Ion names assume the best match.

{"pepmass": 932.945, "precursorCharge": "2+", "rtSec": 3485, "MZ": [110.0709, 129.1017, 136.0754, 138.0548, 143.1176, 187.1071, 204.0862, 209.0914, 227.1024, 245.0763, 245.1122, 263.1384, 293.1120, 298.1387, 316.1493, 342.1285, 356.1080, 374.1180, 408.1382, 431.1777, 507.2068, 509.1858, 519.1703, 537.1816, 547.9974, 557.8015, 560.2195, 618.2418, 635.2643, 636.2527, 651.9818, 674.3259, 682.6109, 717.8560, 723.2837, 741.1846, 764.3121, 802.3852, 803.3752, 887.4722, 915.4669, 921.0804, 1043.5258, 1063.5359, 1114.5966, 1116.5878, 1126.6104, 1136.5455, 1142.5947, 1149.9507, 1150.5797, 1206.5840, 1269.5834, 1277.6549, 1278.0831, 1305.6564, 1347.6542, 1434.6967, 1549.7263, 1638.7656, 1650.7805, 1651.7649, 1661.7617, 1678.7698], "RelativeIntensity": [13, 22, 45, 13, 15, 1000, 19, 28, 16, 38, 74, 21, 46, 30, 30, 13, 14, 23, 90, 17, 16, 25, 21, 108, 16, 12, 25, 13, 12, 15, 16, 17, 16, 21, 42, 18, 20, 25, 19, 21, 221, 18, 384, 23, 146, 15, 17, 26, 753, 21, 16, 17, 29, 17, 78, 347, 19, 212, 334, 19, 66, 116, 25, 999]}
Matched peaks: 136.0754 is imm. Y, 143.1176 is a2, 187.1071 is y2, 209.0914 is EP-H2O internal, 227.1024 is EP internal, 245.0763 is ED internal, 263.1384 is VY internal, 293.1120 is YE internal, 298.1387 is y3-H2O, 316.1493 is y3, 342.1285 is DEP internal, 356.1080 is EDE-H2O internal, 374.1180 is EDE internal, 408.1382 is YED internal, 431.1777 is y4, 507.2068 is VYED internal, 537.1816 is YEDE internal, 560.2195 is y5, 674.3259 is b6, 717.8560 is b12++, 723.2837 is y6, 802.3852 is b7, 887.4722 is a8, 915.4669 is b8, 1043.5258 is b9, 1114.5966 is a10, 1142.5947 is b10, 1277.6549 is a11, 1305.6564 is b11, 1347.6542 is y11, 1434.6967 is b12, 1549.7263 is b13, 1650.7805 is a14, 1678.7698 is b14
Peptide matches:
  GLDTMRQIQVYEDEPA [0.99]
Mods: none; Theoretical neutral mass: 1863.8673 Da; Share of listed intensity explained: 87%; Bond coverage: 10 of 15; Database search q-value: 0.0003; Species: Bos taurus; Observed mass: 1863.875 Da

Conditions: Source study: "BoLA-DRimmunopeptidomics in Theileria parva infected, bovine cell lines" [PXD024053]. Organism(s): Bos taurus. No protease step here; the peptides were measured undigested.